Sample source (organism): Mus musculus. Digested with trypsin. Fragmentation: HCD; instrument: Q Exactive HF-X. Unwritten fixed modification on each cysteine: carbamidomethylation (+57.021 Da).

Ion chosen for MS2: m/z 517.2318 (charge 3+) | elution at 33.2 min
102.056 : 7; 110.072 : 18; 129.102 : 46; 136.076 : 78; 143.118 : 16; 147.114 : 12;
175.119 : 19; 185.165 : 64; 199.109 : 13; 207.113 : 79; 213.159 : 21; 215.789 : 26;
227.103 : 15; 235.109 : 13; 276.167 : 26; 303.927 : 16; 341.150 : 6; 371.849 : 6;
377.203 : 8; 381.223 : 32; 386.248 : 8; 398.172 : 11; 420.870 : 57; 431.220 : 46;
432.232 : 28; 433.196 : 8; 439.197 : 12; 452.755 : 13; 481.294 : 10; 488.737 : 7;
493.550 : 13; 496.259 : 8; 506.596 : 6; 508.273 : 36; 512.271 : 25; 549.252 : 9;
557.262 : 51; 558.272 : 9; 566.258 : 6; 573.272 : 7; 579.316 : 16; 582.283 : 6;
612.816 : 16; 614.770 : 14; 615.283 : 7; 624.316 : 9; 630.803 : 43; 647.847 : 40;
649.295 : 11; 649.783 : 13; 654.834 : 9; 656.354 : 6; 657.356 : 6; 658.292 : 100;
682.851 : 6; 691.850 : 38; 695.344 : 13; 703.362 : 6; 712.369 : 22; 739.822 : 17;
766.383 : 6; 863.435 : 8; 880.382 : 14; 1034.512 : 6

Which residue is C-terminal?
Arginine, i.e. R.

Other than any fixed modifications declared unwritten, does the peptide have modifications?
No.

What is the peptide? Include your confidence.
AYSDHDNRWETR
Confidence: very high
Runners-up: none found

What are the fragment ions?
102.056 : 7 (imm E); 110.072 : 18 (imm H); 129.102 : 46 (none); 136.076 : 78 (imm Y); 143.118 : 16 (none); 147.114 : 12 (none);
175.119 : 19 (y1); 185.165 : 64 (none); 199.109 : 13 (none); 207.113 : 79 (a2); 213.159 : 21 (none); 215.789 : 26 (none);
227.103 : 15 (none); 235.109 : 13 (b2); 276.167 : 26 (y2); 303.927 : 16 (none); 341.150 : 6 (none); 371.849 : 6 (none);
377.203 : 8 (none); 381.223 : 32 (none); 386.248 : 8 (none); 398.172 : 11 (none); 420.870 : 57 (none); 431.220 : 46 (y6^2);
432.232 : 28 (none); 433.196 : 8 (none); 439.197 : 12 (y10^3); 452.755 : 13 (none); 481.294 : 10 (none); 488.737 : 7 (y7^2);
493.550 : 13 (y11^3); 496.259 : 8 (none); 506.596 : 6 (none); 508.273 : 36 (none); 512.271 : 25 (none); 549.252 : 9 (none);
557.262 : 51 (y8^2); 558.272 : 9 (none); 566.258 : 6 (none); 573.272 : 7 (y4-H2O); 579.316 : 16 (none); 582.283 : 6 (none);
612.816 : 16 (none); 614.770 : 14 (y9^2); 615.283 : 7 (none); 624.316 : 9 (none); 630.803 : 43 (none); 647.847 : 40 (none);
649.295 : 11 (y10-H2O^2); 649.783 : 13 (y10-NH3^2); 654.834 : 9 (none); 656.354 : 6 (none); 657.356 : 6 (none); 658.292 : 100 (y10^2);
682.851 : 6 (none); 691.850 : 38 (none); 695.344 : 13 (none); 703.362 : 6 (none); 712.369 : 22 (none); 739.822 : 17 (y11^2);
766.383 : 6 (none); 863.435 : 8 (none); 880.382 : 14 (none); 1034.512 : 6 (none)